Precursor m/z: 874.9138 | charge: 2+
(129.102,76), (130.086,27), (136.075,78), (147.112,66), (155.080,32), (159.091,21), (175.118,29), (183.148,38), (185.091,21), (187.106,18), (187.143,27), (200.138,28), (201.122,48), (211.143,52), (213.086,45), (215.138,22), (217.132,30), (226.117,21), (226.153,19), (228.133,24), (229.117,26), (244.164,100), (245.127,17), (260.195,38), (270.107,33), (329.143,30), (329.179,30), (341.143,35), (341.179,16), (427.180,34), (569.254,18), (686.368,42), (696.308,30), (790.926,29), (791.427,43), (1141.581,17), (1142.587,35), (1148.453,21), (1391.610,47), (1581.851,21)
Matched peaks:
147.112 y1 +K
244.164 y2 +P
1391.610 y13
696.308 y13++
211.143 b2 +LP
129.102 y1-H2O
130.086 y1-NH3
226.153 y2-H2O
341.179 y3-H2O
183.148 a2
Best hit: LPFPSDDAMALMTDPK
Reliability: probable, 90%
Modifications: none
Molecular formula: C77H121N17O25S2
Intensity explained: 34%
Cleavages seen: 4 of 15

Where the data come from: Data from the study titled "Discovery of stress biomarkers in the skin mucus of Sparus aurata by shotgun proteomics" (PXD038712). The biological source of the sample is Sparus aurata. Sample conditions: material: skin mucus; treatment: hypoxia. The proteins were cleaved with trypsin. Instrument: Q Exactive.